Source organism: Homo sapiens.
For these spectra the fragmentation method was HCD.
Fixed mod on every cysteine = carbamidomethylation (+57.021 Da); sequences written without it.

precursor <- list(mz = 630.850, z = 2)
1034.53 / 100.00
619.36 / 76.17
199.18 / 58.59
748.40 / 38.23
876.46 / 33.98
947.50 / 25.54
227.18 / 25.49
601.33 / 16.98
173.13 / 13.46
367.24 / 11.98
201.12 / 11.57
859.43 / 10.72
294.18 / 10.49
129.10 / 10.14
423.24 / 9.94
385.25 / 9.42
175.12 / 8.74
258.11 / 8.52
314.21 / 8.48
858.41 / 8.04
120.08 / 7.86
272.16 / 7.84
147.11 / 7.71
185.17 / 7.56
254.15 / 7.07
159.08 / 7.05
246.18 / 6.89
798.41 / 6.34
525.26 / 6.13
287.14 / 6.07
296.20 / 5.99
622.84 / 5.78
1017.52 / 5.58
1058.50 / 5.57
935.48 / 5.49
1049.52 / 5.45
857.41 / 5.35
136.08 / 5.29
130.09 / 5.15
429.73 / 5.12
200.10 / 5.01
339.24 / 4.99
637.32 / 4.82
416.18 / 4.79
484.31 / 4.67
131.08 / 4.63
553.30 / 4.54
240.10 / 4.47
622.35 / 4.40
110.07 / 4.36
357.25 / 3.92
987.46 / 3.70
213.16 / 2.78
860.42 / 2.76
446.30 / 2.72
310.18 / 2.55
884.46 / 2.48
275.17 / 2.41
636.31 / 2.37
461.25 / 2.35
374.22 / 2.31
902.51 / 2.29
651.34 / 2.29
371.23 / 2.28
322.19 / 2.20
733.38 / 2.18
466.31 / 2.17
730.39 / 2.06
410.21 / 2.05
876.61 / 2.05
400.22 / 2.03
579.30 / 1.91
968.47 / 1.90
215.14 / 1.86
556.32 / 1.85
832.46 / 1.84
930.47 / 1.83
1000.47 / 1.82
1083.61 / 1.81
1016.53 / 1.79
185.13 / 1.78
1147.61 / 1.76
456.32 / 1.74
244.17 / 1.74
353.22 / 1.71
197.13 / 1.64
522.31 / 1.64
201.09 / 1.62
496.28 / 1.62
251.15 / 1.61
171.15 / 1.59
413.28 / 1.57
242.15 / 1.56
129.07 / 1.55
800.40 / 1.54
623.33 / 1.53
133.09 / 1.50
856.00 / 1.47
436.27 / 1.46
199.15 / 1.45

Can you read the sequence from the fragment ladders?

The precursor has m/z 630.850 and charge 2+, which gives a neutral mass of 1259.685 Da.

y series | from C-terminus | start H2O + H+ (19.018):
y1 175.12: +156.10 = R
y2 322.19: +147.07 = F
y3 423.24: +101.05 = T
y4 522.31: +99.07 = V
y5 619.36: +97.05 = P
y6 748.40: +129.04 = E
y7 876.46: +128.06 = Q
y8 947.50: +71.04 = A
y9 1034.53: +87.03 = S
y10 1147.61: +113.08 = L/I
Step from the last y ion to MH+: 113.08 = L/I

b fragments, read from the N-terminus, starting with one proton (1.007):
b2 227.18: +226.17 = possibly L/I + L/I
b3 314.21: +87.03 = S
b4 385.25: +71.04 = A

The matched peptide is LLSAQEPVTFR, calculated mass 1259.687 Da. The mass differences alone cannot distinguish L from I.

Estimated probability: 0.90
Assignments: 1034.53: y9, 619.36: y5, 199.18: a2, 748.40: y6, 876.46: y7, 947.50: y8, 227.18: b2, 173.13: LS-CO internal, 367.24: b4-H2O, 201.12: LS internal, 859.43: y7-NH3, 423.24: y3, 385.25: b4, 175.12: y1, 258.11: QE internal, 314.21: b3, 120.08: immonium F, 272.16: LSA internal, 254.15: LSA-H2O internal, 159.08: SA internal, 287.14: SAQ internal, 296.20: b3-H2O, 429.73: y7-H2O^2, 200.10: AQ internal, 416.18: SAQE internal, 131.08: SA-CO internal, 240.10: QE-H2O internal, 357.25: a4, 310.18: y5^2, 322.19: y2, 730.39: y6-H2O, 400.22: LSAQ internal, 930.47: y8-NH3, 1147.61: y10, 197.13: PV internal, 522.31: y4, 496.28: b5-NH3